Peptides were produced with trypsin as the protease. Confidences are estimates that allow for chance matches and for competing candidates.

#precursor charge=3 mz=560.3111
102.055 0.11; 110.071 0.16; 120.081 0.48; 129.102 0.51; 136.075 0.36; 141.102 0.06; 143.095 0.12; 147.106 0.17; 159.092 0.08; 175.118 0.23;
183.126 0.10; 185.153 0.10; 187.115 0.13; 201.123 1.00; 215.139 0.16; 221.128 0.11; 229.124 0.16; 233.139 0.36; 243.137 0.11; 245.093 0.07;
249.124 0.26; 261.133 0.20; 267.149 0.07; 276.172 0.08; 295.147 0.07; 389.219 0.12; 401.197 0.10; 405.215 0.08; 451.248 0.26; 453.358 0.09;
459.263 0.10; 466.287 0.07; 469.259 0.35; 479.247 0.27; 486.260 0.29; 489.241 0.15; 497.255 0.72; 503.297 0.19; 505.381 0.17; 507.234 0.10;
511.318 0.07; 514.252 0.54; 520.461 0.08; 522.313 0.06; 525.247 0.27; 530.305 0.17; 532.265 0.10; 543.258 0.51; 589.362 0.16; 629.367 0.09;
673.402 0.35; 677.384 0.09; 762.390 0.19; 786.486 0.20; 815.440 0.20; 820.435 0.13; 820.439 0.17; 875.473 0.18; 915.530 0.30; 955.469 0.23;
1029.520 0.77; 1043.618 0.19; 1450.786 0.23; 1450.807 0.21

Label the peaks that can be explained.
y1: 175.118
y4: 503.297
y6: 673.402
y7: 786.486
y8: 915.530
y9: 1043.618
y9^2+: 522.313
y11^2+: 677.384
y12: 1450.807
b4: 489.241
a2: 201.123
internal-FKE: 405.215
imm(E): 102.055
imm(F): 120.081
imm(Y): 136.075

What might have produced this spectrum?
1. DIPYFKELGLNTIR [99%]

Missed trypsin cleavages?
No cut occurred after K6, so the count is 1.

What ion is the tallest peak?
m/z 201.123 is identified as a2, representing the first 2 residues (DI), charge 1+, minus CO.

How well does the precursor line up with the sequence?
The m/z calculates to 560.3103, so the error is +1.5 ppm.

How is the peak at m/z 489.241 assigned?
That's b4 at m/z 489.241, in other words the first 4 residues (DIPY), charge 1+.